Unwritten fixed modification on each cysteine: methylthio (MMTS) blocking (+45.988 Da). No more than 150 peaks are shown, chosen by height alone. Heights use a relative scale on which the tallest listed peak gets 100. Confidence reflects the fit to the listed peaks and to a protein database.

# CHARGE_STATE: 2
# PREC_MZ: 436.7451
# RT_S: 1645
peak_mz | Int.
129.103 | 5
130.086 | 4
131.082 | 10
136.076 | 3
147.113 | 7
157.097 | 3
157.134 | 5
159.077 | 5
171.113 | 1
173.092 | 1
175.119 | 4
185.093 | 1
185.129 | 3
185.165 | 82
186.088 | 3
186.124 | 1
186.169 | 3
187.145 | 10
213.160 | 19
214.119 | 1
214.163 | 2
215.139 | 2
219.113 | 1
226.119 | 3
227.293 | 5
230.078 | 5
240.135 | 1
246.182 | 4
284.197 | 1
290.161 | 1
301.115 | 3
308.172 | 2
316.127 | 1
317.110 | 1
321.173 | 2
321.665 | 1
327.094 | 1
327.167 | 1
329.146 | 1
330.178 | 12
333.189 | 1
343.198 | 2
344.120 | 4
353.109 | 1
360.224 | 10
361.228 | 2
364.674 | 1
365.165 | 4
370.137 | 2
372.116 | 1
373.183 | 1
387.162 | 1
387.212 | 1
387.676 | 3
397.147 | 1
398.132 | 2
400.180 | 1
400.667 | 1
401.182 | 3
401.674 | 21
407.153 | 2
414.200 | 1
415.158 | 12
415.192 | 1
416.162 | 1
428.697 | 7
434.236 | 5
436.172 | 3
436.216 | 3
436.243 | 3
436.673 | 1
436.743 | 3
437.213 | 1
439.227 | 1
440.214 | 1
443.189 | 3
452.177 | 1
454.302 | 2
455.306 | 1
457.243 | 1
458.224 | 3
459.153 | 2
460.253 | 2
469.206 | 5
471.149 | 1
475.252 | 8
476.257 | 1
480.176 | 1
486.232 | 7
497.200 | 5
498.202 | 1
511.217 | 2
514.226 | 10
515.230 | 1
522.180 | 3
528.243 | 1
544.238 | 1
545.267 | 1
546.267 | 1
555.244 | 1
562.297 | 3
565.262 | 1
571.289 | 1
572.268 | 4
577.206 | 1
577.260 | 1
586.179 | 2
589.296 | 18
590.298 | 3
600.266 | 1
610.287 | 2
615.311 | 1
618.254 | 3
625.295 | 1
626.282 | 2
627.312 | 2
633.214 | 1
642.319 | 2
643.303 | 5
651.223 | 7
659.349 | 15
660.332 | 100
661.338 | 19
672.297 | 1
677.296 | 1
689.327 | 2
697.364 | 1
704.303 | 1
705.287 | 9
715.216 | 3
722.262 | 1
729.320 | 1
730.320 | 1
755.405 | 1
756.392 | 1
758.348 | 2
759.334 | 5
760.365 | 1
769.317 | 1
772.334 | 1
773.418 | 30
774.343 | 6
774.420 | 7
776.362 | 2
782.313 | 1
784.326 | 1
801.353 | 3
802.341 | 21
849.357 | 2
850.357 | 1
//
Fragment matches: 147.113 = y1, 246.182 = y2, 360.224 = y3, 475.252 = y4, 589.296 = y5, 660.332 = y6, 773.418 = y7, 387.212 = y7^2, 213.160 = b2, 284.197 = b3, 627.312 = b6, 129.103 = y1-H2O, 130.086 = y1-NH3, 343.198 = y3-NH3, 457.243 = y4-H2O, 458.224 = y4-NH3, 571.289 = y5-H2O, 572.268 = y5-NH3, 642.319 = y6-H2O, 643.303 = y6-NH3, 321.665 = y6-H2O^2, 755.405 = y7-H2O, 756.392 = y7-NH3, 610.287 = b6-NH3, 185.165 = a2, 436.743 = precursor^2, 157.134 = int. LA-CO, 185.129 = int. LA, 186.088 = int. AN, 186.124 = int. NV-CO, 214.119 = int. NV, 230.078 = int. ND, 301.115 = int. AND, 329.146 = int. DNV, 344.120 = int. NDN, 414.200 = int. LAND, 415.158 = int. ANDN, 443.189 = int. NDNV, 186.169 = a2 13C, 214.163 = b2 13C, 361.228 = y3 13C, 416.162 = int. ANDN 13C, 476.257 = y4 13C, 590.298 = y5 13C, 661.338 = y6 13C, 774.420 = y7 13C
What it could be:
* VLANDNVK (99%)
Modified residues: none
Mass error: -0.8 ppm
Explained intensity: 56%
Measured neutral mass: 871.476 Da
Stretches of unproven order: none

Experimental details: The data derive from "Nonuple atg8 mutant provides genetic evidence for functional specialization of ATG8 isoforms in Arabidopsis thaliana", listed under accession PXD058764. The sample was taken from Arabidopsis thaliana. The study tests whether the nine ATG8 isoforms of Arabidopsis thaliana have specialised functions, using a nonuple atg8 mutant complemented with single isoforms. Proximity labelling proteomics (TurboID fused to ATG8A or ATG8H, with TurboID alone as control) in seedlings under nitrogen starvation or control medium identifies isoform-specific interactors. Recorded for this sample: strain: Col-0; material: seedlings, 7-day-old; extract: streptavidin pull-down of biotinylated proteins, on-bead trypsin digest. Protease: trypsin. Acquired on Orbitrap Exploris 480 with HCD.